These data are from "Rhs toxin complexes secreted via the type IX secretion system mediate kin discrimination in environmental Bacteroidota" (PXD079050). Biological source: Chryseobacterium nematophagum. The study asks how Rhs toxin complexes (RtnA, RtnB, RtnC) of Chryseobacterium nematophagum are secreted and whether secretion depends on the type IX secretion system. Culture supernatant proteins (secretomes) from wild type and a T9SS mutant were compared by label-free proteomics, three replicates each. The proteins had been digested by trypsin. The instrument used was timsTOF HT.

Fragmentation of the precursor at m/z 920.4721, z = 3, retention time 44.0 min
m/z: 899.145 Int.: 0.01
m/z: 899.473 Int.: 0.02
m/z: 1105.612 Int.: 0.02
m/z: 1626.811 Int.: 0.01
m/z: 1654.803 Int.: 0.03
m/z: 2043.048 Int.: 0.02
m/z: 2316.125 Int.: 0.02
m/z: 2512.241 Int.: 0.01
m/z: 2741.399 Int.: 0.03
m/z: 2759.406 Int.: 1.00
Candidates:
- TNM[Oxidation]GAIIHYTAINTHPGFFNVPVTK [low]
Fragment assignments: 899.145: prec-CH4SO³⁺; 899.473: prec-CH4SO³⁺ M+1; 1105.612: y10; 1626.811: a15; 1654.803: b15; 2043.048: y18; 2316.125: b21; 2512.241: b23; 2759.406: prec